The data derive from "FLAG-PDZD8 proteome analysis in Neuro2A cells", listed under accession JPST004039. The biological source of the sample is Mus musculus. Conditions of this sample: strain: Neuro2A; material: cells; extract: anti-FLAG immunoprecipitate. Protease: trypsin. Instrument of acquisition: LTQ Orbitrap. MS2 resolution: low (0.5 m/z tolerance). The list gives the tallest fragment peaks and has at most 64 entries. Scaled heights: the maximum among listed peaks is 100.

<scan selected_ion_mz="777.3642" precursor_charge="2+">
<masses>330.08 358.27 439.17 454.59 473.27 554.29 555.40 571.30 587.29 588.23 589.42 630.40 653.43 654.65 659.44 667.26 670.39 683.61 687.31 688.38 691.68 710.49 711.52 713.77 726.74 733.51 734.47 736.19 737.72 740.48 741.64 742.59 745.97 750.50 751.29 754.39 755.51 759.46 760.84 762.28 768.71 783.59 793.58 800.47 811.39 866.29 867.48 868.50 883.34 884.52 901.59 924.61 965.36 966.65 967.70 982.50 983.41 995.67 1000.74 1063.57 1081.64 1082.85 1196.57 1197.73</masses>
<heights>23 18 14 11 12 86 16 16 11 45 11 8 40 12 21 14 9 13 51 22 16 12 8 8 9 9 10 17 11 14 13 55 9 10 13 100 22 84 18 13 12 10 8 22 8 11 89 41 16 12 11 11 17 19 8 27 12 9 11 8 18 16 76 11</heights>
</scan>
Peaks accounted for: 358.27 -> b2, 439.17 -> y3, 473.27 -> b3, 554.29 -> y4, 555.40 -> y4 iso1, 571.30 -> b4-17, 588.23 -> b4, 589.42 -> b4 iso1, 653.43 -> y5, 687.31 -> b5, 688.38 -> b5 iso1, 754.39 -> y6, 755.51 -> y6 iso1, 800.47 -> b6, 867.48 -> y7, 868.50 -> y7 iso1, 883.34 -> b7-18, 884.52 -> b7-18 iso1, 966.65 -> y8, 967.70 -> y8 iso1, 982.50 -> b8-18, 983.41 -> b8-18 iso1, 1063.57 -> y9-18, 1081.64 -> y9, 1196.57 -> y10, 1197.73 -> y10 iso1
Top hit: [Carbamidomethyl]-NWDDVLTVDYTR
Probability: 0.85
Molecular formula: C68H100N18O24; Precursor mass error: -1.2 ppm; Matched intensity: 59%; Bonds covered: 8 of 11; Protein: Protein flightless-1 homolog (Flii, Q9JJ28); Precursor neutral mass: 1552.714 Da; Residues whose order the peaks leave open: N1-W2, Y10-R12